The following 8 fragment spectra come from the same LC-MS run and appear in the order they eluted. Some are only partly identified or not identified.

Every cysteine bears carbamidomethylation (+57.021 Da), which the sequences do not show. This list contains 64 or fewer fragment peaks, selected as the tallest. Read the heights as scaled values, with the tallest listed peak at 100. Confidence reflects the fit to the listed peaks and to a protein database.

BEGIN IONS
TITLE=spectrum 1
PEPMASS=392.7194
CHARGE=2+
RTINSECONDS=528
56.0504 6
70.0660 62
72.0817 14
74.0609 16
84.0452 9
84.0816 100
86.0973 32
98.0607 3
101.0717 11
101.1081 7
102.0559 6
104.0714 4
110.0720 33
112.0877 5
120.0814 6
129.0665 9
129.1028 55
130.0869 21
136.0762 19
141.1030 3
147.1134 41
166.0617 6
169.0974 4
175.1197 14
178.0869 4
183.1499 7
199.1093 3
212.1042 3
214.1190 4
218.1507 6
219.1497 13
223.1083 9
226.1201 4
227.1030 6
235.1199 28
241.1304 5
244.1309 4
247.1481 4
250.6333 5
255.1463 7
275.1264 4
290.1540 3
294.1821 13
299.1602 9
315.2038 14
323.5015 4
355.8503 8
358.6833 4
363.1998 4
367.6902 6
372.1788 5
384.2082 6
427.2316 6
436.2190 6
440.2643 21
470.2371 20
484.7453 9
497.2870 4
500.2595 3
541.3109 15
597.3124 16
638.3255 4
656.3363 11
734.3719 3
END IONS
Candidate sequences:
1. KDTPAPR (confidence 0.70)
2. other (confidence 0.30)
Peak identities: 70.0660 is Imm-P; 74.0609 is Imm-T; 84.0816 is Imm-K-NH3; 101.1081 is a1; 112.0877 is Imm-R-NH3; 175.1197 is y1; 226.1201 is b2-H2O; 227.1030 is b2-NH3; 244.1309 is b2; 255.1463 is y2-NH3; 384.2082 is precursor-NH3(2+); 440.2643 is y4; 541.3109 is y5; 638.3255 is y6-H2O; 656.3363 is y6

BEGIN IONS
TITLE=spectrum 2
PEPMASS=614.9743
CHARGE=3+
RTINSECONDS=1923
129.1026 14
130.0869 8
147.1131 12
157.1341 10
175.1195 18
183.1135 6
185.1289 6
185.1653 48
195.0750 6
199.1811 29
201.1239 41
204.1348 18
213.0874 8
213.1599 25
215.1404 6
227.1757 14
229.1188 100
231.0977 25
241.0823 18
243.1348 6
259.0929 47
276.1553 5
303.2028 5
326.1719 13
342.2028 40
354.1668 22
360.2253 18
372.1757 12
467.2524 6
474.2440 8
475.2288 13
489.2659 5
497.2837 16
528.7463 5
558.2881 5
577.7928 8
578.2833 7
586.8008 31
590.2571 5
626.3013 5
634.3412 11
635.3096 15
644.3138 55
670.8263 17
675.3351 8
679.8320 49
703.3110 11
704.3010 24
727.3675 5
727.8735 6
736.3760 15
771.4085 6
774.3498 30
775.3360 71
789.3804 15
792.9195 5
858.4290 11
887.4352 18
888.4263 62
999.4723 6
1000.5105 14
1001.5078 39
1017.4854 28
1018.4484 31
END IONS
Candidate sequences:
1. EEILAN(deam)GGSLSHHHGVGK (confidence 0.99)
Matched intensity: 38%
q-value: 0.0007
Protein: Alkyldihydroxyacetonephosphate synthase, peroxisomal (AGPS, O00116)
Taxon: Homo sapiens
Peak identities: 129.1026 is y1-H2O; 130.0869 is y1-NH3; 147.1131 is y1; 204.1348 is y2; 231.0977 is a2; 241.0823 is b2-H2O; 259.0929 is b2; 303.2028 is y3; 354.1668 is b3-H2O; 360.2253 is y4; 372.1757 is b3; 467.2524 is b4-H2O; 497.2837 is y5; 558.2881 is y11(2+); 577.7928 is y12-H2O(2+); 578.2833 is y12-NH3(2+); 586.8008 is y12(2+); 634.3412 is y6; 635.3096 is y13-H2O(2+); 644.3138 is y13(2+); 670.8263 is y14-H2O(2+); 679.8320 is y14(2+); 727.3675 is y15-H2O(2+); 727.8735 is y15-H2O(2+) isotope; 736.3760 is y15(2+); 771.4085 is y7; 792.9195 is y16(2+); 858.4290 is y8

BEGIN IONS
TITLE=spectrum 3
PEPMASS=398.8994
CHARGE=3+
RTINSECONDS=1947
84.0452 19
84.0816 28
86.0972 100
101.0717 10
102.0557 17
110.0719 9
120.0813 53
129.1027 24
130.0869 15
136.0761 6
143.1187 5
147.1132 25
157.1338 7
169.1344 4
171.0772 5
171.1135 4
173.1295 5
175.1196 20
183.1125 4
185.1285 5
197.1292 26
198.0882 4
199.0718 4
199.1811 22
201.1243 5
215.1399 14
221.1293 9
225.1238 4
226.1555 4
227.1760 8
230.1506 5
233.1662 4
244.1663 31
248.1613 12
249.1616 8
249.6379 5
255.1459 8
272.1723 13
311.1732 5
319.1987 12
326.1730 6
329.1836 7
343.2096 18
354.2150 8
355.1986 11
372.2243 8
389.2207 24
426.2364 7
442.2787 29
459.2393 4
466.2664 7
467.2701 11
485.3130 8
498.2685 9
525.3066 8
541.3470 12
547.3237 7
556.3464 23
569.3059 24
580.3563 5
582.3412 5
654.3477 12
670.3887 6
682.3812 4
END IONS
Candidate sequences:
1. KAEPVEVVAPR (confidence 0.99)
Matched intensity: 26%
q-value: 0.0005
Protein: Poly [ADP-ribose] polymerase 1 (PARP1, P09874)
Taxon: Homo sapiens
Peptide ends: one end was not made by the enzyme
Peak identities: 84.0452 is Imm-E-H2O; 84.0816 is Imm-K-NH3; 102.0557 is Imm-E; 175.1196 is y1; 183.1125 is b2-NH3; 255.1459 is y2-NH3; 272.1723 is y2; 311.1732 is b3-H2O; 329.1836 is b3; 343.2096 is y3; 426.2364 is b4; 442.2787 is y4; 525.3066 is b5; 541.3470 is y5; 654.3477 is b6; 670.3887 is y6

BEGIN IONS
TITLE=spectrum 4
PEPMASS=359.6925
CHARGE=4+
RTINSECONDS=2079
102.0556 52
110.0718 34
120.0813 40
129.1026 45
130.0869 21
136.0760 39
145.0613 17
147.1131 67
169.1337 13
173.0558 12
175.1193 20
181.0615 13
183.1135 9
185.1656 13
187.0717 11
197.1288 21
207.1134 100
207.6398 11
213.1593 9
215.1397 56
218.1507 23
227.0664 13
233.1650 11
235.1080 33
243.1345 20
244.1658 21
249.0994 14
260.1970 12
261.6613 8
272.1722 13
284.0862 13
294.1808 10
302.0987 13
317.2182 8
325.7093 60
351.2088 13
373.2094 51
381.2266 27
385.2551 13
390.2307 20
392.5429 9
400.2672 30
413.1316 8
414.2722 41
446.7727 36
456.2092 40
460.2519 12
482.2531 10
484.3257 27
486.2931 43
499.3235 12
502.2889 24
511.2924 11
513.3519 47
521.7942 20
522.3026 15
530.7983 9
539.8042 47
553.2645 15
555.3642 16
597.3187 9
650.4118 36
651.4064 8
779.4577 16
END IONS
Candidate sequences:
1. LEN(deam)GELEHIRPK (confidence 0.99)
Matched intensity: 46%
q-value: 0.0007
Protein: Platelet-activating factor acetylhydrolase IB subunit alpha1 (PAFAH1B3, Q15102)
Taxon: Homo sapiens
Peak identities: 102.0556 is Imm-E; 110.0718 is Imm-H; 129.1026 is y1-H2O; 130.0869 is y1-NH3; 147.1131 is y1; 215.1397 is a2; 243.1345 is b2; 244.1658 is y2; 284.0862 is int. EN(deam)G-H2O; 302.0987 is int. EN(deam)G; 325.7093 is y5(2+); 381.2266 is y6-H2O(2+); 390.2307 is y6(2+); 400.2672 is y3; 446.7727 is y7(2+); 502.2889 is y8-H2O(2+); 511.2924 is y8(2+); 513.3519 is y4; 530.7983 is y9-H2O(2+); 539.8042 is y9(2+); 597.3187 is y10(2+); 650.4118 is y5; 779.4577 is y6

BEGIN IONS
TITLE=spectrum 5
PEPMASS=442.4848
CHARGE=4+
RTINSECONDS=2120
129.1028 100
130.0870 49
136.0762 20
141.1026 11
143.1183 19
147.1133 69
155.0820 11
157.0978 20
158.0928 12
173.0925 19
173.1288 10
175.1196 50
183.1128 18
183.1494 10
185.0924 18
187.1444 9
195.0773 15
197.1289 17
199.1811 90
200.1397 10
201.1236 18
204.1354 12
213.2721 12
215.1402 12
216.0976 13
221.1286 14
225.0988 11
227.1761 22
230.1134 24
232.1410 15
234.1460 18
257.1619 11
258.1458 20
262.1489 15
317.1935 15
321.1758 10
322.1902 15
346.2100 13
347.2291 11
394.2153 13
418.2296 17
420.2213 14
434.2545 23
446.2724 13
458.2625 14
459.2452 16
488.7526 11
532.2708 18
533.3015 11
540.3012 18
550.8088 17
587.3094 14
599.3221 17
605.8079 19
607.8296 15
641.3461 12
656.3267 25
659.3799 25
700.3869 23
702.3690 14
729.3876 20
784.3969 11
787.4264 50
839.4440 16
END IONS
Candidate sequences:
1. LITQTFSHHN(deam)QLAQK (confidence 0.70)
2. LITQTFSHHNQ(deam)LAQK (confidence 0.25)
The site of the modification is ambiguous.
Protein: Nuclear migration protein nudC (NUDC, Q9Y266)
Taxon: Homo sapiens
Peak identities for the first candidate: 129.1028 is y1-H2O; 130.0870 is y1-NH3; 147.1133 is y1; 199.1811 is a2; 227.1761 is b2; 257.1619 is y2-H2O; 258.1458 is y2-NH3; 346.2100 is y3; 420.2213 is y7(2+); 488.7526 is y8(2+); 532.2708 is y9(2+); 540.3012 is b5-NH3; 605.8079 is y10(2+); 656.3267 is y11(2+); 839.4440 is y7

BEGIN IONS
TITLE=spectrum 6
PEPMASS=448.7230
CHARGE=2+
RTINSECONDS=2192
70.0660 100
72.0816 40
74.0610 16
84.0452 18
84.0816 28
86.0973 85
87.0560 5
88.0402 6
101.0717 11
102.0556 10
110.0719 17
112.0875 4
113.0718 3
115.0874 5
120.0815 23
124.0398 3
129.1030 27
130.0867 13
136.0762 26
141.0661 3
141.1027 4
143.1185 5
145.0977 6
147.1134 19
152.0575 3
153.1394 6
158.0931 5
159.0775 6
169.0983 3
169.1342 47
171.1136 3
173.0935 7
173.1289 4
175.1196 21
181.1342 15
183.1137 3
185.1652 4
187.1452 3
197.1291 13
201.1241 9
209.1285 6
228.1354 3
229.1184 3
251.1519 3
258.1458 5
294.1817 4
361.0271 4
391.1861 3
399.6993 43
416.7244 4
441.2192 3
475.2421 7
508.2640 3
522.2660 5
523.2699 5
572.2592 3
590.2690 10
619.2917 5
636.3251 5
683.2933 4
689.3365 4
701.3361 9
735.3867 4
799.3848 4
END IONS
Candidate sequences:
1. PVQMM(ox)FK (confidence 0.80)
2. PVQM(ox)MFK (confidence 0.15)
The site of the modification is ambiguous.
Protein: Serpin B6 (SERPINB6, P35237)
Taxon: Homo sapiens
Peak identities for the first candidate: 70.0660 is Imm-P; 72.0816 is Imm-V; 84.0452 is Imm-Q-NH3; 84.0816 is Imm-K-NH3; 101.0717 is Imm-Q; 120.0815 is Imm-F; 129.1030 is y1-H2O; 130.0867 is y1-NH3; 147.1134 is y1; 169.1342 is a2; 197.1291 is b2; 294.1817 is y2; 416.7244 is precursor-CH4SO(2+); 441.2192 is y3; 508.2640 is y4-CH4SO; 572.2592 is y4; 683.2933 is y5-NH3; 735.3867 is y6-CH4SO; 799.3848 is y6

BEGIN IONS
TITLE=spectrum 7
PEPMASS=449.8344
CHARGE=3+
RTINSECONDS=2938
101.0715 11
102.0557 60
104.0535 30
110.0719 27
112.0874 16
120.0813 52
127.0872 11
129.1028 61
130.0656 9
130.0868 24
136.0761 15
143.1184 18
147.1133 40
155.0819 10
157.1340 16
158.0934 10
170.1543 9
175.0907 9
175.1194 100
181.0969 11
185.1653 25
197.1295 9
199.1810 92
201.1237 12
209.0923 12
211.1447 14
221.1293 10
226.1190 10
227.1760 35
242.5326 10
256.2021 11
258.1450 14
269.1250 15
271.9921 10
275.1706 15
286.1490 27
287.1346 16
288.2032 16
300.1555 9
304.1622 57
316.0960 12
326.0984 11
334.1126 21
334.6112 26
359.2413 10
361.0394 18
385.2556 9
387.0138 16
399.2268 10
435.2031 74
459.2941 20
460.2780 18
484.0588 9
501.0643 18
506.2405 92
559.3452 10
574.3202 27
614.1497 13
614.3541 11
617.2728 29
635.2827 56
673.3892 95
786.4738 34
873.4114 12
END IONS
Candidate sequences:
1. EGM(ox)NIVEAMER + an iron(III) ion in place of three protons (+52.911 Da) (site open) (confidence 0.90)
Protein: Peptidyl-prolyl cis-trans isomerase A (PPIA, P62937)
Taxon: Homo sapiens
Peak identities: 102.0557 is Imm-E; 104.0535 is Imm-M; 112.0874 is Imm-R-NH3; 158.0934 is y1-NH3; 175.1194 is y1; 286.1490 is y2-H2O; 287.1346 is y2-NH3; 300.1555 is int. VEA; 304.1622 is y2; 435.2031 is y3; 501.0643 is b4; 506.2405 is y4; 614.1497 is b5; 617.2728 is y5-H2O; 635.2827 is y5

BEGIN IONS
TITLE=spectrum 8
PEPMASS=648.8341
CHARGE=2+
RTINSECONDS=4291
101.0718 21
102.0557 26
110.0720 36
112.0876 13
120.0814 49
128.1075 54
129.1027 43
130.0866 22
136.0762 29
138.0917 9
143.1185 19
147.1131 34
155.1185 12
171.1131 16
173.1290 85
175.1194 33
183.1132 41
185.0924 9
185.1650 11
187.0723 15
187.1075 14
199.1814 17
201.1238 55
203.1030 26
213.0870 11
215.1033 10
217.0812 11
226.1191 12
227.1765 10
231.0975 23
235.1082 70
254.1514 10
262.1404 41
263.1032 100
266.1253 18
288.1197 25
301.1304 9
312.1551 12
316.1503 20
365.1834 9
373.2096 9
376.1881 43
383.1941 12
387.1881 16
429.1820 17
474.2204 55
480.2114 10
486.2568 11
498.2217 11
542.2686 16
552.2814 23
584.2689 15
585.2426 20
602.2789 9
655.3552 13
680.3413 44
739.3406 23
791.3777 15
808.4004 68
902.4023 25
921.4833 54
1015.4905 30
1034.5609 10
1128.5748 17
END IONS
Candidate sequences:
1. DFLLQQTM(diox)LR (confidence 0.85)
2. other (confidence 0.15)
Matched intensity: 33%
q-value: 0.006
Protein: Lactoylglutathione lyase (GLO1, Q04760)
Taxon: Homo sapiens
Peak identities: 101.0718 is Imm-Q; 112.0876 is Imm-R-NH3; 120.0814 is Imm-F; 175.1194 is y1; 235.1082 is a2; 263.1032 is b2; 376.1881 is b3; 552.2814 is y4; 680.3413 is y5; 791.3777 is y6-NH3; 808.4004 is y6; 921.4833 is y7; 1034.5609 is y8

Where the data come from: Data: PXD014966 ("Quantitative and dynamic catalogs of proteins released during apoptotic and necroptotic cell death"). The sample was obtained from Homo sapiens. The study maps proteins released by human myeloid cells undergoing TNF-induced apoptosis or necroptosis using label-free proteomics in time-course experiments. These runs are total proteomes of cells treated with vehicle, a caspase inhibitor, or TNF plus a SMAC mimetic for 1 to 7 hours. The sample: time: 1 h; method: label-free. The proteins underwent trypsin digestion. Spectra were acquired by HCD fragmentation.